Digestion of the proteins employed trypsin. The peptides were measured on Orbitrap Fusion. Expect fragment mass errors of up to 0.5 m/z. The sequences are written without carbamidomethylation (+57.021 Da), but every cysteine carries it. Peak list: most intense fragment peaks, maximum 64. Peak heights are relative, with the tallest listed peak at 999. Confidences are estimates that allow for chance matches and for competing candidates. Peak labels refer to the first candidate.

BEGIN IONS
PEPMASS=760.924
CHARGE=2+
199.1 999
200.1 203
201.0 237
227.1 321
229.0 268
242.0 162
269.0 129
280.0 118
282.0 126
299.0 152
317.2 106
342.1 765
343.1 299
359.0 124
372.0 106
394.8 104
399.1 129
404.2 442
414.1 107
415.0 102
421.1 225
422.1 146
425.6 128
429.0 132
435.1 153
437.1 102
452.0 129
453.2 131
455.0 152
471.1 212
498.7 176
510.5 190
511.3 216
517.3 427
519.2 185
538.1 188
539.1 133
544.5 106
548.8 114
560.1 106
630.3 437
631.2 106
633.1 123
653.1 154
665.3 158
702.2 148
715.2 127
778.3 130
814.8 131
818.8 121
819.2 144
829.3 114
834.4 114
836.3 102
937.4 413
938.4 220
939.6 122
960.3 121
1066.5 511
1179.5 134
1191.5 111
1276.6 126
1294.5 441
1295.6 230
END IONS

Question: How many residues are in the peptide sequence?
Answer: Residues: 13.

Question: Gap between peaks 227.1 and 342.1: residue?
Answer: They sit 115.0 apart, and that matches aspartate (D) (residue mass 115.0).

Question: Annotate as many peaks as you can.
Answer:
  317.2 y3
  404.2 y4
  517.3 y5
  630.3 y6
  937.4 y8
  1066.5 y9
  1179.5 y10
  1294.5 y11
  227.1 b2
  342.1 b3
  242.0 y2-H2O
  1276.6 y11-H2O
  437.1 b4-H2O
  199.1 a2
  631.2 y6 iso1
  938.4 y8 iso1
  1295.6 y11 iso1

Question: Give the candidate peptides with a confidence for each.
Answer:
- LIDLECFLLSGLK [0.99]

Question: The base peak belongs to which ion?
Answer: m/z 199.1 represents a2, namely the first 2 residues (LI), charge 1+, minus CO.

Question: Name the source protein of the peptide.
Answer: FAD dependent oxidoreductase (Tery_3278, Q10ZD4), residues 195 to 207.

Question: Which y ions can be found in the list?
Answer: y3, y4, y5, y6, y8, y9, y10 and y11.

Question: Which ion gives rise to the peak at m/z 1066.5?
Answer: Peak m/z 1066.5 -> y9: the last 9 residues (ECFLLSGLK), charge 1+.